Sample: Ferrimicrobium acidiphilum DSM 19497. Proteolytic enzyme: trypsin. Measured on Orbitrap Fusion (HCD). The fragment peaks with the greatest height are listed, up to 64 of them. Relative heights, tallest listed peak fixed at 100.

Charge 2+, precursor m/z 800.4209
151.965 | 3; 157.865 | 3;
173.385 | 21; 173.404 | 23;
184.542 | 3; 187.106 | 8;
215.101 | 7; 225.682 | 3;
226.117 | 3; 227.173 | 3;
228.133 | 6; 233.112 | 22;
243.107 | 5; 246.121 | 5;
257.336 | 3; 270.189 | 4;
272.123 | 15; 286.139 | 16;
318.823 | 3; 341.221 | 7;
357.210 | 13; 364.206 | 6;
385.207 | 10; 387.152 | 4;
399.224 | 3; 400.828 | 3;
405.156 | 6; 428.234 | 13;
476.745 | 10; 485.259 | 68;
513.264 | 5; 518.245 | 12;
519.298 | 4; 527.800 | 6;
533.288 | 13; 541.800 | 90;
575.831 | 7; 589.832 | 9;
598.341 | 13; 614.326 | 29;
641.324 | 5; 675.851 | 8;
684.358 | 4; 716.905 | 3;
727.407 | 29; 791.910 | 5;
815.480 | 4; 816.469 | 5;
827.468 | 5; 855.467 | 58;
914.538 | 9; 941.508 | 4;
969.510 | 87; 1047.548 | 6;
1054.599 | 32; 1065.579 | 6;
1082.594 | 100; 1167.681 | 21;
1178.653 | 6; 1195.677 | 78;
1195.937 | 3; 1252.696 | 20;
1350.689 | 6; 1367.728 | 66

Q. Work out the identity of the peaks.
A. y2 at 233.11 | y4 at 405.16 | y5 at 518.25 | b2 at 270.19 | b6 at 614.33 | b7 at 727.41 | b7(2+) at 364.21 | b8 at 855.47 | b8(2+) at 428.23 | b9 at 969.51 | b9(2+) at 485.26 | b10 at 1082.59 | b10(2+) at 541.80 | b11 at 1195.68 | b11(2+) at 598.34 | b12 at 1252.70 | b13 at 1367.73 | b13(2+) at 684.36 | y2-18 at 215.10 | y4-18 at 387.15 | b9-17(2+) at 476.75 | b10-17 at 1065.58 | b10-17(2+) at 533.29 | b11-17 at 1178.65 | b11-17(2+) at 589.83 | b13-17 at 1350.69 | b13-17(2+) at 675.85 | a8 at 827.47 | a9 at 941.51 | a10 at 1054.60 | a11 at 1167.68 | precursor-17(2+) at 791.91 | internal-LL at 227.17 | internal-NL at 228.13 | internal-QN at 243.11 | internal-GDV at 272.12 | internal-LGD at 286.14 | internal-LGDV at 385.21 | internal-LLGD at 399.22

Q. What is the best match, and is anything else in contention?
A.
* RIAGSELQNLLGDVD - 99%

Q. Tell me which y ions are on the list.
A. y2, y4 and y5.

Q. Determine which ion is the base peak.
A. m/z 1082.594 = b10; the first 10 residues (RIAGSELQNL), charge 1+.